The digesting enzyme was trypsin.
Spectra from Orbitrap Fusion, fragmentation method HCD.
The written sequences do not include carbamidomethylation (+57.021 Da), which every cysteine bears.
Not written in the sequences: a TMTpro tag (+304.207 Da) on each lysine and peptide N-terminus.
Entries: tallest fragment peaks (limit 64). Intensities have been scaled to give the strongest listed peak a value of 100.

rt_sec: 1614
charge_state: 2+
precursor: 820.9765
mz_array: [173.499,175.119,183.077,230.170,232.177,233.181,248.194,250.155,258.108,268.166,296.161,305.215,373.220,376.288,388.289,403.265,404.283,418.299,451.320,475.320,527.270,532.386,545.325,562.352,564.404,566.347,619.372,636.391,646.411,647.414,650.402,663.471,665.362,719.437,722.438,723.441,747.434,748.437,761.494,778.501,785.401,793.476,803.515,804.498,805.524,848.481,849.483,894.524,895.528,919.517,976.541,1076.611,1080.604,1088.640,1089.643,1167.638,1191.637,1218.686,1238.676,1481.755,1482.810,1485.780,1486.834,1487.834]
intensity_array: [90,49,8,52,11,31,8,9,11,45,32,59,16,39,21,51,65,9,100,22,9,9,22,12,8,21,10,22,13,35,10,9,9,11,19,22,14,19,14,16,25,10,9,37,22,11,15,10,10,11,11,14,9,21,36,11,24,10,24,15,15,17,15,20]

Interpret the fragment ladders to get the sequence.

Precursor at m/z 820.9765 and 2+, hence neutral mass 1639.938 Da.

y ladder (C-terminus first), start = water + proton (19.018):
y1 451.320: +432.302 = K(+304.21)
y2 566.347: +115.027 = D
y ion 722.438: +156.091 = a gap, perhaps R, or G + V
y ion 793.476: +71.038 = A
y ion 894.524: +101.048 = T
Last y ion to MH+: 746.42 = a gap that this step does not resolve

Series: b; read from: N-terminus; start: a proton (1.007):
b1 404.283: +403.276 = V with the terminal +304.21
b2 475.320: +71.037 = A
b3 562.352: +87.032 = S
b4 619.372: +57.020 = G
b5 747.434: +128.062 = Q
b6 848.481: +101.047 = T
b7 919.517: +71.036 = A
b8 976.541: +57.024 = G
From the final b ion to the whole peptide (MH+ minus water): 646.39 = a gap that this step does not resolve

Between the cleavages of b 976.541 and y 566.347, by the precursor mass: 99.06 = V

The peptide matched here is VASGQTAGVDK; its mass is calculated as 1639.939 Da.

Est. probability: 99%
Peaks accounted for:
451.320 → y1
404.283 → b1
305.215 → whole tag
376.288 → a1
475.320 → b2
566.347 → y2
722.438 → y4
747.434 → b5
562.352 → b3
919.517 → b7
848.481 → b6
976.541 → b8
719.437 → a5
895.528 → y6 iso1
619.372 → b4
894.524 → y6
793.476 → y5